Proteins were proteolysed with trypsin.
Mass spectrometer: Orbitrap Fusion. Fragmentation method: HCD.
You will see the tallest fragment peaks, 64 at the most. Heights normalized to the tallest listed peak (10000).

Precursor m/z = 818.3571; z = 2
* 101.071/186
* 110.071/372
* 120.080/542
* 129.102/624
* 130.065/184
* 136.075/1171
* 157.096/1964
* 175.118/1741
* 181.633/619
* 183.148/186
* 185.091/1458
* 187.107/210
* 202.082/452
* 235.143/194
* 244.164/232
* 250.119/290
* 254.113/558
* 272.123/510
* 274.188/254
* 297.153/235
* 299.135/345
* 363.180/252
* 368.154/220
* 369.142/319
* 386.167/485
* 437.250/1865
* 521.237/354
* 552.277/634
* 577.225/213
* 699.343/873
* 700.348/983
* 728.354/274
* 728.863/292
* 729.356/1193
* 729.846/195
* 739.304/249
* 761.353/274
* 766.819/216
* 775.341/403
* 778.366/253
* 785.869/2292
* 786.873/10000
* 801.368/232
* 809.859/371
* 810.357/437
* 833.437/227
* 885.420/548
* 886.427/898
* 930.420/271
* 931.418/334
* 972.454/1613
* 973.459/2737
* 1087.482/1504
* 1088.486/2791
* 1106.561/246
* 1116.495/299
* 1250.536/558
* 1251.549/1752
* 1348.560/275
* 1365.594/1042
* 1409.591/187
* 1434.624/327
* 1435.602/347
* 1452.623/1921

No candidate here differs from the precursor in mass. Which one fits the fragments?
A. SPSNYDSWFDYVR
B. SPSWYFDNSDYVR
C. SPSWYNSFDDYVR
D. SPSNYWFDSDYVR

A, namely SPSNYDSWFDYVR.

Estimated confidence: 99%
Peak labels: y1 175.12, y2 274.19, y3 437.25, y4 552.28, y5 699.34, y6 885.42, y7 972.45, y8 1087.48, y9 1250.54, b2 185.09, b3 272.12, b4 386.17, b3-H2O 254.11, b4-H2O 368.15, b4-NH3 369.14, a2 157.10, internal PSN 299.14, internal PSNYD 577.23, imm F 120.08, imm Y 136.08